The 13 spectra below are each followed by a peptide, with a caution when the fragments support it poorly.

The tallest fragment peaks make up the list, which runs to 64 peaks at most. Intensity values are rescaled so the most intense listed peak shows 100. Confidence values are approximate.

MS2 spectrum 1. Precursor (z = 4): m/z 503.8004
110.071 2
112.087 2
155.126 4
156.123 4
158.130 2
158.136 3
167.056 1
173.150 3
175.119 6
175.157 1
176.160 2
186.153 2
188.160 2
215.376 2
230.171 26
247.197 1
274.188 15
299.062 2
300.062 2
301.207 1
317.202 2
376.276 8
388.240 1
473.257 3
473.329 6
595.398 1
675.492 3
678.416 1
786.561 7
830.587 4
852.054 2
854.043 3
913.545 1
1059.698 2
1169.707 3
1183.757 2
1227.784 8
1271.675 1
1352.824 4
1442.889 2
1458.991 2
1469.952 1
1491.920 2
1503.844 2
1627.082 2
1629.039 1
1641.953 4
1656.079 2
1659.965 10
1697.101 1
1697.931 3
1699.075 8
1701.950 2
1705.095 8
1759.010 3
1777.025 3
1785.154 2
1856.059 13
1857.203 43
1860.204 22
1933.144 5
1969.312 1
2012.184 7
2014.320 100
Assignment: (+229.16)-K(+229.16)C(+57.02)GHTNNLRPK(+229.16) (prob. 60%)
Peak labels: 230.17: intact tag, 376.28: y1+, 2012.18: precursor+, 473.33: y2+, 110.07: imm H, 112.09: imm R-NH3

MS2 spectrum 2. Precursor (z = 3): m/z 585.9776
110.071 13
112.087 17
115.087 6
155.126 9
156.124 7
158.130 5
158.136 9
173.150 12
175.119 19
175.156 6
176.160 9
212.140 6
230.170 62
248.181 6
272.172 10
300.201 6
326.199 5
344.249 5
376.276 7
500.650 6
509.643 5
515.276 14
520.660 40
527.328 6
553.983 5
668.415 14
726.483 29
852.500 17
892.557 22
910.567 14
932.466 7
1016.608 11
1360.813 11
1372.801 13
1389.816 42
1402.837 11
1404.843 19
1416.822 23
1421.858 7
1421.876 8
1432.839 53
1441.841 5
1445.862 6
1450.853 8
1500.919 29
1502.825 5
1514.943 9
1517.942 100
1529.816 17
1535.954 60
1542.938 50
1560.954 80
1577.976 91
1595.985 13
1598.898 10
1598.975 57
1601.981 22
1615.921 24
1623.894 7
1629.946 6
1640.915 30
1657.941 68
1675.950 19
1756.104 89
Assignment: (+229.16)-RGRS(+79.97)PS(+79.97)PK(+229.16)PR (prob. 90%)
Modified residues: a TMT 6/10/11-plex tag on the N-terminus, phosphorylation on S4, phosphorylation on S6 and a TMT 6/10/11-plex tag on K8
Chemical formula: C63[13C]8H126N22[15N]2O23P2
Monoisotopic mass: 1754.9112 Da
Peak labels: 230.17: intact tag, 726.48: y4+, 892.56: y6-H3PO4+, 175.12: y1+, 112.09: imm R-NH3, 668.42: b4-H3PO4+, 272.17: y2+, 932.47: b6-H3PO4+, 300.20: b3++

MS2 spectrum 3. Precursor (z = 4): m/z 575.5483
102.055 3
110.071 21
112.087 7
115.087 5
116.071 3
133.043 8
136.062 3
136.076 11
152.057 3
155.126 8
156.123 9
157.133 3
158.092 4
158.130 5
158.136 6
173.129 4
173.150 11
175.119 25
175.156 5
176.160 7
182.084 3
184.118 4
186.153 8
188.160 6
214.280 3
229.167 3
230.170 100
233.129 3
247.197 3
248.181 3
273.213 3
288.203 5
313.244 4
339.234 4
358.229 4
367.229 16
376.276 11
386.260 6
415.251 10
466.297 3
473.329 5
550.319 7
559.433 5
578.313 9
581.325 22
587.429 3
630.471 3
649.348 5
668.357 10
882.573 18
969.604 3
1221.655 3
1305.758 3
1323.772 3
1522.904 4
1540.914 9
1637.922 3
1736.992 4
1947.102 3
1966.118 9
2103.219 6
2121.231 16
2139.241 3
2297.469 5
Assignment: (+229.16)-HVDSLS(+79.97)QRSPK(+229.16)AS(+79.97)LR (prob. 65%); else (+229.16)-HVDSLSQRS(+79.97)PK(+229.16)AS(+79.97)LR (prob. 20%); else (+229.16)-HVDSLS(+79.97)QRS(+79.97)PK(+229.16)ASLR (prob. 5%)
The fragments leave the site open.
Peak labels for the first candidate: 230.17: intact tag, 175.12: y1+, 581.33: b3+, 110.07: imm H, 882.57: y6-H3PO4+, 367.23: b1+, 668.36: b4+, 112.09: imm R-NH3, 288.20: y2+, 339.23: a1+, 158.09: y1-NH3+, 184.12: b1++, 1221.66: b9-H3PO4+, 466.30: b2+, 969.60: y7-H3PO4+

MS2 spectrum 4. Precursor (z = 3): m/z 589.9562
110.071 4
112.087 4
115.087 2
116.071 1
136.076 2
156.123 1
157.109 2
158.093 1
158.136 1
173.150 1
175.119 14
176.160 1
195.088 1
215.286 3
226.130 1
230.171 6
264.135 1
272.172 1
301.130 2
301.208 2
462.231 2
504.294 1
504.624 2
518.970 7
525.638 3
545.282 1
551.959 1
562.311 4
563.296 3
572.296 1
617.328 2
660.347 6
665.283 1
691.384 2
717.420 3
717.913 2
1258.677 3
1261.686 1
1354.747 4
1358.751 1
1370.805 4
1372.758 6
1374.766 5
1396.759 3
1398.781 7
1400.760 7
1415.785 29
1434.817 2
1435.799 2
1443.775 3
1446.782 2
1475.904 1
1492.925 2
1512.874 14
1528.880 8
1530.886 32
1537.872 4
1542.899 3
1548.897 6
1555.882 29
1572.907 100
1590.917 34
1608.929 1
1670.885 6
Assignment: (+229.16)-ATK(+229.16)S(+79.97)GS(+79.97)RGTER (prob. 40%); else (+229.16)-AT(+79.97)K(+229.16)SGS(+79.97)RGTER (prob. 25%); else (+229.16)-AT(+79.97)K(+229.16)S(+79.97)GSRGTER (prob. 20%)
The fragments leave the site open.
Peak labels for the first candidate: 175.12: y1+, 230.17: intact tag, 112.09: imm R-NH3, 462.23: y4+, 157.11: y1-H2O+, 301.21: b1+, 158.09: y1-NH3+

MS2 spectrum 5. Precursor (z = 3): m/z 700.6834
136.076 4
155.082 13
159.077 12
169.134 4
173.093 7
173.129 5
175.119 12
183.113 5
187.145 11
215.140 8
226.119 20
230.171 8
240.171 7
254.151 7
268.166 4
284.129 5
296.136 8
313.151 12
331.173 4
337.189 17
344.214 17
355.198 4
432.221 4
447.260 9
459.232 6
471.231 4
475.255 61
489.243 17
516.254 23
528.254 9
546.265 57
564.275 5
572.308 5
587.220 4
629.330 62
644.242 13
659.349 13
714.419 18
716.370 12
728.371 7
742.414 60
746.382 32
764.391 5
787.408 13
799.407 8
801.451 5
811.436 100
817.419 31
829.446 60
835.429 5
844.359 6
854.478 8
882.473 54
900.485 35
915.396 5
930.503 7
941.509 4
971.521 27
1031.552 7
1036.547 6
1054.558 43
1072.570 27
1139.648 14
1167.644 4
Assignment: (+229.16)-NMPGLSAATLASLGGTSS(+79.97)R (prob. 50%); else (+229.16)-NMPGLSAATLASLGGTS(+79.97)SR (prob. 40%); else (+229.16)-NMPGLSAATLASLGGT(+79.97)SSR (prob. 10%)
The fragments leave the site open.
Peak labels for the first candidate: 811.44: b6-H2O+, 629.33: b4+, 475.26: b2+, 829.45: b6+, 742.41: b5+, 546.27: y6-H3PO4+, 882.47: b7-H2O+, 1054.56: b9-H2O+, 900.49: b7+, 746.38: y8-H3PO4+, 817.42: y9-H3PO4+, 1072.57: b9+, 971.52: b8+, 714.42: a5+, 489.24: y5-H3PO4+, 344.21: b1+, 155.08: int(PG), 659.35: y7-H3PO4+, 644.24: y6+, 159.08: int(SA), 175.12: y1+, 187.15: int(TL-CO), 447.26: a2+, 230.17: intact tag, 215.14: int(TL), 173.09: int(AT), 930.50: y10-H3PO4+, 1031.55: y11-H3PO4+, 844.36: y8+, 915.40: y9+, 572.31: b3+, 801.45: a6+, 355.20: int(PGLS), 268.17: int(PGL), 432.22: y4-H3PO4+, 1167.64: b10-H2O+, 331.17: y3-H3PO4+, 587.22: y5+

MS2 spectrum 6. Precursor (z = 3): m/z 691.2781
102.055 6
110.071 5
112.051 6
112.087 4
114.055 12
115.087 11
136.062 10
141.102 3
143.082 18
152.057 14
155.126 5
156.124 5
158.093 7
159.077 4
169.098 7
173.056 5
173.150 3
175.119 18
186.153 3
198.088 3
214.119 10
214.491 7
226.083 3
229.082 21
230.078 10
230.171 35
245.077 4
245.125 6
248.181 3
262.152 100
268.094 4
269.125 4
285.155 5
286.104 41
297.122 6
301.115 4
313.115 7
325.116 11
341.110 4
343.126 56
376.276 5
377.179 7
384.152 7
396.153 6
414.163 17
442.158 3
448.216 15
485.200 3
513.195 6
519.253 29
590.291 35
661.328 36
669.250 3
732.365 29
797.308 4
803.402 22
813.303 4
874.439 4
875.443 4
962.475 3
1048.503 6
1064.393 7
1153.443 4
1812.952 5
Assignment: (+42.01)-ADGGAAS(+79.97)QDESSAAAAAAADSR (prob. 90%)
Modified residues: acetylation on the N-terminus and phosphorylation on S7
Chemical formula: C76H123N26O40P
Monoisotopic mass: 2070.8128 Da
Peak labels: 262.15: y2+, 343.13: b4+, 286.10: b3+, 661.33: y7+, 590.29: y6+, 519.25: y5+, 732.37: y8+, 803.40: y9+, 229.08: b2+, 143.08: int(AA), 175.12: y1+, 414.16: b5+, 448.22: y4+, 114.06: b1+, 325.12: b4-H2O+, 115.09: int(AA-CO), 230.08: int(DGG), 214.12: int(AAA), 158.09: y1-NH3+, 377.18: y3+, 102.06: imm E, 396.15: b5-H2O+, 245.13: y2-NH3+, 1048.50: y12+, 173.06: int(DG), 285.16: int(AAAA), 301.12: int(DGGA), 797.31: b9-H3PO4+, 112.09: imm R-NH3, 268.09: b3-H2O+, 875.44: y10+ isotope, 874.44: y10+, 245.08: int(DE), 159.08: int(SA), 485.20: b6+

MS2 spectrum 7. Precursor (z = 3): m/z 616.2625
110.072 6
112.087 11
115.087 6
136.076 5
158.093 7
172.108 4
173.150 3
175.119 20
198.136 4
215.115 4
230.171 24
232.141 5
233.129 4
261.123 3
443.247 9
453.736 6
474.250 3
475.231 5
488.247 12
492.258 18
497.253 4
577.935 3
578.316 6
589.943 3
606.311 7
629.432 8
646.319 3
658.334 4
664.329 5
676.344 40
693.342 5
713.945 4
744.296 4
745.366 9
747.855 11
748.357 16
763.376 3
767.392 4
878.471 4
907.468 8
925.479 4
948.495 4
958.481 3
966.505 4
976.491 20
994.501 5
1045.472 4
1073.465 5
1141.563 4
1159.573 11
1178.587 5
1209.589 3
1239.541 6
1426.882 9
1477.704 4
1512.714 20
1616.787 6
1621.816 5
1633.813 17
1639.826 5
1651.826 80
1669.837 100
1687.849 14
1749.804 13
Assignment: (+229.16)-S(+79.97)GSYSGRS(+79.97)PSPYGR (prob. 50%); else (+229.16)-SGS(+79.97)YSGRS(+79.97)PSPYGR (prob. 30%); else (+229.16)-SGSYS(+79.97)GRS(+79.97)PSPYGR (prob. 15%)
The fragments leave the site open.
Peak labels for the first candidate: 676.34: y6+, 230.17: intact tag, 175.12: y1+, 492.26: y4+, 112.09: imm R-NH3, 745.37: y7-H3PO4+, 443.25: b3-H3PO4+, 158.09: y1-NH3+, 606.31: b4-H3PO4+, 453.74: b7-H3PO4++, 475.23: y4-NH3+, 232.14: y2+, 136.08: imm Y, 693.34: b5-H3PO4+, 1073.47: b8-H3PO4+, 215.12: y2-NH3+, 658.33: y6-H2O+, 474.25: y4-H2O+, 958.48: y9-H3PO4+

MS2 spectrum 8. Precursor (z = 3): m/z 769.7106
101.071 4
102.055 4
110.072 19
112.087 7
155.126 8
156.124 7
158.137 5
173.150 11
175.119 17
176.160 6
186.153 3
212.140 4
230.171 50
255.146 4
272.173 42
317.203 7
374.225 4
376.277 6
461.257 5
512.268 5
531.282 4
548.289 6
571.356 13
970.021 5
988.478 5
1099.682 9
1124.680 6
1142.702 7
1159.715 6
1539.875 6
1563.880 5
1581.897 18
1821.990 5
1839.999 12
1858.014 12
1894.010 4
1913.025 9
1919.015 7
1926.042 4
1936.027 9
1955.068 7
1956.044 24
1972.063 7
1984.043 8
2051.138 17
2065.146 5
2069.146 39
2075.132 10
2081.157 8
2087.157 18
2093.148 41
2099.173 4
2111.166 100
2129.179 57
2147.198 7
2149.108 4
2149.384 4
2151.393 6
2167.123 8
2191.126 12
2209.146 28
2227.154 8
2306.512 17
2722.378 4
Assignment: (+229.16)-SGSS(+79.97)PEVDSK(+229.16)SRLS(+79.97)PR (prob. 60%); else (+229.16)-SGSS(+79.97)PEVDS(+79.97)K(+229.16)SRLSPR (prob. 10%); else (+229.16)-SGSS(+79.97)PEVDSK(+229.16)S(+79.97)RLSPR (prob. 10%); else (+229.16)-SGSSPEVDS(+79.97)K(+229.16)SRLS(+79.97)PR (prob. 5%)
The fragments leave the site open.
Peak labels for the first candidate: 230.17: intact tag, 272.17: y2+, 1581.90: y12-H3PO4+, 175.12: y1+, 571.36: y8-H3PO4++, 317.20: b1+, 112.09: imm R-NH3, 461.26: b3+, 102.06: imm E, 255.15: y2-NH3+, 374.23: b2+

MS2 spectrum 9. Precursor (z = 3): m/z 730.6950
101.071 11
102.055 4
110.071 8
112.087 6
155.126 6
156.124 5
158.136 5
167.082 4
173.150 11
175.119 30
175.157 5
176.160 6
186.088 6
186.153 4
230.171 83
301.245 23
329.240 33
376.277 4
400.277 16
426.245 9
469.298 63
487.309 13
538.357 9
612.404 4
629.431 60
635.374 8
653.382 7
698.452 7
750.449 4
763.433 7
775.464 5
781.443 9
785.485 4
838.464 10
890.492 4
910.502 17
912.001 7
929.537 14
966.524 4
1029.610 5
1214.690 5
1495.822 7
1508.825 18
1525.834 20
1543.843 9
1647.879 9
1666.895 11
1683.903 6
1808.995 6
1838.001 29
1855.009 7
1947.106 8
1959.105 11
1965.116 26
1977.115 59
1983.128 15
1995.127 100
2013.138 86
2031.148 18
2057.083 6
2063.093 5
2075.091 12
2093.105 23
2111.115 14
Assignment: (+229.16)-VAS(+79.97)PSQGQVGSSS(+79.97)PK(+229.16)R (prob. 70%); else (+229.16)-VASPS(+79.97)QGQVGSSS(+79.97)PK(+229.16)R (prob. 25%)
The fragments leave the site open.
Peak labels for the first candidate: 230.17: intact tag, 469.30: b3-H3PO4+, 629.43: y3+, 329.24: b1+, 175.12: y1+, 301.25: a1+, 1525.83: y13-H3PO4+, 400.28: b2+, 929.54: y7-H3PO4+, 101.07: imm Q, 838.46: b7-H3PO4+, 781.44: b6-H3PO4+, 653.38: b5-H3PO4+, 763.43: y13-H3PO4++, 698.45: y4-H3PO4+, 112.09: imm R-NH3, 966.52: b8-H3PO4+, 612.40: y3-NH3+, 785.49: y5-H3PO4+

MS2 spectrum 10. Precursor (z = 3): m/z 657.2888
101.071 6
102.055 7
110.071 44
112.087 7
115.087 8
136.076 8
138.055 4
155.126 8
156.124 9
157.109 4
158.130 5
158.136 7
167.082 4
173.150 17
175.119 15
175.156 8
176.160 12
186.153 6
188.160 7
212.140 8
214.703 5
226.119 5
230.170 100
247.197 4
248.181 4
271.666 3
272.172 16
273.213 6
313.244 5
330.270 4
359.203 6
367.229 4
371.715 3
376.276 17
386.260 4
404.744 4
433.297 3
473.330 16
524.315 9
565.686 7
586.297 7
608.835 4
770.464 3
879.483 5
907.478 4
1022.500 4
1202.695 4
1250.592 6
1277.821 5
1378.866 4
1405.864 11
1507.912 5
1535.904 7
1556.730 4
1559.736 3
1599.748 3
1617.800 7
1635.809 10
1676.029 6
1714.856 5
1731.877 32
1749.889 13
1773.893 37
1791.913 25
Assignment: (+229.16)-S(+79.97)RS(+79.97)PMHYMYRPR (prob. 55%); else (+229.16)-SRS(+79.97)PMHYMY(+79.97)RPR (prob. 10%); else (+229.16)-SRS(+79.97)PMHY(+79.97)MYRPR (prob. 10%); else (+229.16)-S(+79.97)RSPMHYMY(+79.97)RPR (prob. 5%)
The fragments leave the site open.
Peak labels for the first candidate: 230.17: intact tag, 110.07: imm H, 272.17: y2+, 175.12: y1+, 136.08: imm Y, 112.09: imm R-NH3, 1250.59: y9+, 1022.50: y7+, 157.11: y1-H2O+

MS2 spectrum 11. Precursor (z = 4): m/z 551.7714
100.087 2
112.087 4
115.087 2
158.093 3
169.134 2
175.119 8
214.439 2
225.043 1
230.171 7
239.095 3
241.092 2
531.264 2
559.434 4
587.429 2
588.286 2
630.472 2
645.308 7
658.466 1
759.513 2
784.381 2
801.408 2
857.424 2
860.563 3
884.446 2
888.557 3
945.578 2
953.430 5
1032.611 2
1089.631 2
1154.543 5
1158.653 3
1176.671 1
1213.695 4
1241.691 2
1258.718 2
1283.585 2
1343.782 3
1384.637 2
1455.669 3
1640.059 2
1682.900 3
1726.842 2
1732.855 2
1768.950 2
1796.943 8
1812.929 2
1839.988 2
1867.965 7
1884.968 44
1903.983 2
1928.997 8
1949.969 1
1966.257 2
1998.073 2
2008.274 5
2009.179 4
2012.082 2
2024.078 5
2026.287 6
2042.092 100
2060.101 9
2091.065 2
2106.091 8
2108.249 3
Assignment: (+229.16)-K(+229.16)ATEGSGS(+79.97)M(+15.99)RGGGGGNAR (prob. 90%)
Modified residues: a TMT 6/10/11-plex tag on the N-terminus, a TMT 6/10/11-plex tag on K1, phosphorylation on S8 and oxidation on M9
Chemical formula: C78[13C]8H149N28[15N]2O33PS
Monoisotopic mass: 2203.0571 Da
Peak labels: 175.12: y1+, 645.31: y8+, 230.17: intact tag, 559.43: a1+, 112.09: imm R-NH3, 888.56: b4+, 1158.65: b8-H3PO4+, 860.56: a4+, 158.09: y1-NH3+, 884.45: y10-CH4SO+, 588.29: y7+, 630.47: a2+, 531.26: y6+, 1089.63: b7+, 587.43: b1+, 1032.61: b6+, 759.51: b3+, 801.41: y9+, 784.38: y9-NH3+, 945.58: b5+, 658.47: b2+

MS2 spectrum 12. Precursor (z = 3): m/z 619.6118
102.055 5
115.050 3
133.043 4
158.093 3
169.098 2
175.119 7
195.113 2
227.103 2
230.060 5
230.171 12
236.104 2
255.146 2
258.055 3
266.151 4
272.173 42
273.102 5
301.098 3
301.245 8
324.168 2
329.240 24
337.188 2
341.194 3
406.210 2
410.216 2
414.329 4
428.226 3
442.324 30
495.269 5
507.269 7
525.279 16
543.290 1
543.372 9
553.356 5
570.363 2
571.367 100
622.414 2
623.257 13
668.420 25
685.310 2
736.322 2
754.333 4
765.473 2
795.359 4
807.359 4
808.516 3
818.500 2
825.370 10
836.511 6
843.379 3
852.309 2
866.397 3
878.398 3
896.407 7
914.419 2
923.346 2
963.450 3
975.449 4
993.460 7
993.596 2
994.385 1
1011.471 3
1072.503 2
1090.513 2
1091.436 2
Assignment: (+229.16)-VIEPPAAS(+79.97)C(+57.02)PSS(+79.97)PR (prob. 95%)
Modified residues: a TMT 6/10/11-plex tag on the N-terminus, phosphorylation on S8, carbamidomethylation on C9 and phosphorylation on S12
Chemical formula: C70[13C]4H124N19[15N]O29P2S
Monoisotopic mass: 1855.8144 Da
Peak labels: 571.37: b3+, 272.17: y2+, 442.32: b2+, 668.42: b4+, 329.24: b1+, 525.28: y5-H3PO4+, 623.26: y5+, 230.17: intact tag, 543.37: a3+, 301.25: a1+, 175.12: y1+, 836.51: b6+, 102.06: imm E, 553.36: b3-H2O+, 266.15: int(PPA), 133.04: imm C(cam), 414.33: a2+, 158.09: y1-NH3+, 341.19: y3-H3PO4+, 428.23: y4-H3PO4+, 808.52: a6+, 818.50: b6-H2O+, 169.10: int(PA), 227.10: int(EP), 765.47: b5+, 195.11: int(PP), 255.15: y2-NH3+, 923.35: y8-H3PO4+, 685.31: y6-H3PO4+, 852.31: y7-H3PO4+, 337.19: int(PPAA), 1091.44: y10-H3PO4+, 994.39: y9-H3PO4+

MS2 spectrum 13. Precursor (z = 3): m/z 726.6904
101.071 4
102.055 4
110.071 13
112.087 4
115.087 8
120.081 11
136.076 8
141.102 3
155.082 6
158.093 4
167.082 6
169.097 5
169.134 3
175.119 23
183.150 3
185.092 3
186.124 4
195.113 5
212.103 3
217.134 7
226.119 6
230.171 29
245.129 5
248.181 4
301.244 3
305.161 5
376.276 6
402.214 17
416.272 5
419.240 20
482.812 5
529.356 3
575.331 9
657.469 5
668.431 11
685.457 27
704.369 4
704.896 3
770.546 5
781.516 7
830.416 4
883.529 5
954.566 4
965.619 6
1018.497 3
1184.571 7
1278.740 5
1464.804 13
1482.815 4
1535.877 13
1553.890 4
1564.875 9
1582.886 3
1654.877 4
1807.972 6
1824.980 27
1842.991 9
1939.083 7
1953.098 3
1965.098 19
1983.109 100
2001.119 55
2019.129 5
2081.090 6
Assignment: (+229.16)-VSIRLPS(+79.97)TSGS(+79.97)EGVPFR (prob. 55%); else (+229.16)-VSIRLPS(+79.97)TS(+79.97)GSEGVPFR (prob. 25%); else (+229.16)-VSIRLPS(+79.97)T(+79.97)SGSEGVPFR (prob. 15%)
The fragments leave the site open.
Peak labels for the first candidate: 230.17: intact tag, 685.46: b4+, 175.12: y1+, 419.24: y3+, 402.21: y3-NH3+, 120.08: imm F, 668.43: b4-NH3+, 575.33: y5+, 781.52: b5-NH3+, 416.27: b2+, 482.81: b7-H3PO4++, 305.16: y2-NH3+, 102.06: imm E, 830.42: y8-H3PO4+, 112.09: imm R-NH3, 704.37: y6+, 158.09: y1-NH3+, 529.36: b3+, 1018.50: y10-H3PO4+, 301.24: a1+

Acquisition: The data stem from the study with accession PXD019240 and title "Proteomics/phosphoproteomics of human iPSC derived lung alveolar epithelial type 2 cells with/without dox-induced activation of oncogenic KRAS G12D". Organism(s): Homo sapiens. The protease used was trypsin. The mass spectrometer was Q Exactive HF-X. The software merged each recognised isotope cluster into one peak at charge 1.